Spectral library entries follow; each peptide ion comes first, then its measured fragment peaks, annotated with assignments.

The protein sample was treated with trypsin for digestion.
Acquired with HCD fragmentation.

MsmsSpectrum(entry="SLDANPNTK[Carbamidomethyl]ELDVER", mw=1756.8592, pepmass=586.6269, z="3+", mz=np.array([143.117, 147.112, 159.076, 173.113, 173.128, 173.150, 175.118, 183.112, 185.165, 187.071, 201.123, 212.102, 223.106, 228.133, 229.118, 244.093, 244.165, 247.109, 286.139, 299.174, 301.114, 304.161, 313.149, 316.150, 391.209, 403.230, 518.257, 523.779, 555.275, 572.284, 574.293, 577.724, 580.798, 620.324, 620.819, 627.305, 629.324, 629.429, 631.346, 677.830, 686.348, 686.848, 689.321, 704.855, 710.278, 721.862, 745.335, 760.381, 770.866, 776.353, 779.372, 791.371, 810.363, 823.373, 910.410, 945.499, 1004.458, 1014.509, 1046.546, 1143.548, 1160.579, 1161.599, 1257.644, 1397.411]), intensity=np.array([4, 3, 5, 4, 100, 2, 11, 3, 2, 8, 24, 3, 3, 3, 2, 2, 2, 2, 4, 2, 5, 3, 2, 10, 2, 16, 11, 3, 2, 3, 11, 2, 4, 8, 16, 3, 70, 2, 13, 4, 3, 7, 8, 3, 3, 7, 3, 18, 3, 12, 16, 3, 4, 3, 3, 12, 8, 3, 12, 3, 8, 3, 15, 3]), annotation=["", "", "int. DA-CO", "", "a_2", "", "y_1", "b_2-H2O", "", "int. DA", "b_2", "int. NP", "", "", "int. LD", "", "", "", "", "", "int. DAN", "y_2", "int. PNT", "b_3", "", "y_3", "y_4", "y_8++", "", "y_9-NH3++", "", "", "y_9++", "y_10-H2O++", "b_11++", "int. PNTK[Carbamidomethyl]E", "y_10++", "", "y_5", "y_11-NH3++", "y_11++", "", "", "", "", "y_12++", "", "y_6", "y_13-NH3++", "", "y_13++", "", "", "", "", "y_7", "", "", "y_8", "", "y_9", "", "y_10", ""])
Confidence in the match: 0.90

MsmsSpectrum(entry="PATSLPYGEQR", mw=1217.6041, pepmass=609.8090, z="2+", mz=np.array([141.102, 147.112, 169.097, 175.119, 185.128, 187.108, 195.075, 213.087, 230.113, 239.094, 242.113, 248.160, 252.135, 270.145, 283.103, 284.160, 295.107, 295.139, 299.061, 303.177, 321.155, 329.182, 339.165, 351.202, 355.069, 357.176, 375.181, 403.230, 412.145, 424.257, 434.240, 442.268, 447.190, 452.249, 489.246, 516.314, 559.271, 583.742, 601.311, 652.308, 657.292, 663.386, 715.312, 732.336, 740.325, 749.219, 749.357, 763.361, 804.340, 827.356, 862.439, 887.358, 891.348, 892.365, 908.429, 922.380, 926.431, 949.473, 950.461, 990.421, 992.455, 1033.519, 1050.519, 1121.560]), intensity=np.array([12, 5, 19, 4, 2, 9, 2, 1, 20, 4, 2, 2, 5, 11, 2, 4, 1, 2, 2, 8, 5, 5, 14, 4, 7, 9, 2, 2, 2, 2, 2, 8, 2, 5, 2, 2, 2, 1, 2, 4, 1, 7, 2, 5, 1, 2, 100, 6, 2, 11, 17, 2, 9, 2, 1, 2, 11, 13, 9, 7, 2, 2, 22, 12]), annotation=["a_2", "", "b_2", "y_1", "", "", "", "", "", "", "", "", "b_3-H2O", "b_3", "", "", "", "", "", "y_2", "", "a_4", "b_4-H2O", "", "", "b_4", "y_6++", "", "", "", "", "", "int. PYGE", "b_5-H2O", "y_4", "", "", "", "", "y_5", "", "", "", "y_6-NH3", "", "", "y_6", "", "", "", "y_7", "", "", "", "", "", "", "y_8", "", "", "", "", "y_9", "y_10"])
Confidence in the match: 0.99

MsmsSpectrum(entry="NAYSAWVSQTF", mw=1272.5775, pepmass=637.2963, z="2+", mz=np.array([141.066, 158.092, 159.092, 166.086, 169.097, 181.061, 186.087, 187.088, 199.071, 212.103, 216.098, 221.128, 230.113, 233.092, 249.123, 251.104, 258.124, 258.160, 267.134, 286.155, 290.113, 297.155, 299.136, 300.117, 304.129, 315.166, 317.145, 322.140, 326.146, 327.145, 331.140, 332.124, 345.154, 349.150, 359.173, 360.156, 375.165, 377.183, 391.163, 416.216, 418.169, 419.163, 426.213, 436.183, 444.226, 447.187, 464.214, 465.204, 489.208, 490.202, 507.220, 563.284, 577.243, 607.288, 611.296, 630.267, 648.285, 665.308, 675.296, 676.278, 693.298, 716.395, 775.346, 792.371]), intensity=np.array([20, 78, 49, 100, 8, 5, 67, 12, 8, 15, 67, 13, 9, 9, 39, 9, 18, 12, 99, 15, 14, 9, 12, 16, 25, 8, 33, 11, 26, 19, 8, 16, 32, 67, 9, 20, 8, 23, 10, 12, 19, 9, 9, 12, 13, 22, 33, 15, 27, 26, 19, 17, 10, 11, 10, 11, 12, 10, 10, 21, 36, 5, 10, 21]), annotation=["", "a_2", "imm(W)", "y_1", "", "", "b_2", "", "", "int. QT-H2O", "int. SQ", "", "int. QT", "int. YS-H2O", "y_2-H2O", "int. YS", "int. AW", "int. WV-CO", "y_2", "int. WV", "", "int. VSQ-H2O", "int. SQT-H2O", "", "int. AYS-H2O", "int. VSQ", "int. SQT", "int. AYS", "", "int. SAW-H2O", "b_3-H2O", "b_3-NH3", "int. SAW", "b_3", "", "", "", "y_3-H2O", "", "int. VSQT", "b_4-H2O", "", "", "b_4", "int. SAWV", "", "y_4-H2O", "", "b_5-H2O", "", "b_5", "y_5-H2O", "", "", "", "", "", "a_6", "", "b_6-NH3", "b_6", "", "b_7-NH3", "b_7"])
Confidence in the match: 0.99